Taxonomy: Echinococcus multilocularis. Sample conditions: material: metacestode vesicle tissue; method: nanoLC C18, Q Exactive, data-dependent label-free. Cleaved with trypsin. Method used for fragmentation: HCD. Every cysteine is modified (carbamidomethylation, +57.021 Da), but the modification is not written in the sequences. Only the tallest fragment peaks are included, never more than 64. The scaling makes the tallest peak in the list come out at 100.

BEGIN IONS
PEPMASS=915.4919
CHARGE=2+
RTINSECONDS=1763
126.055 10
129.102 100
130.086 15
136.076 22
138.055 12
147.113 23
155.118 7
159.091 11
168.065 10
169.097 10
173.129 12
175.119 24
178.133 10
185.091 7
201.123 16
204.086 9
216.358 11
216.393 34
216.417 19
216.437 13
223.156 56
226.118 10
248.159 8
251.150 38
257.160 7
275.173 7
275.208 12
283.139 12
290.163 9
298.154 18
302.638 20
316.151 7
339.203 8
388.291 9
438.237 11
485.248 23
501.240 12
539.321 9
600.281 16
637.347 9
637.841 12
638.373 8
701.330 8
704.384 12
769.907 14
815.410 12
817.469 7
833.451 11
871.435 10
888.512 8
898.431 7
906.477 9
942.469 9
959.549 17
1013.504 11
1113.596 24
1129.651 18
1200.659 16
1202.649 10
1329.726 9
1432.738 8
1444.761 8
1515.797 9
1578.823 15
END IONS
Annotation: 129.102 y1-H2O | 130.086 y1-NH3 | 147.113 y1 | 159.091 Imm-W | 275.208 y2 | 298.154 b2-NH3 | 316.151 internal SDI | 388.291 y3 | 501.240 b4 | 701.330 b6 | 704.384 y6 | 817.469 y7 | 871.435 b8 | 888.512 y8 | 906.477 precursor-H2O^2+ | 942.469 b9 | 959.549 y9 | 1013.504 b10 | 1129.651 y11 | 1329.726 y13 | 1444.761 y14 | 1515.797 y15
Call: KWADEAGLAAINSDIKK
Match confidence: 99%
Chemical formula: C81H132N22O26; Monoisotopic mass: 1828.9683 Da; Precursor error: +0.5 ppm; Matched intensity: 36%; Backbone bonds with an ion: 11 of 16; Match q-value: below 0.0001; Source protein: Ribosomal protein L3 (EmuJ_000700700, A0A068Y4R5); Position in protein: 136-152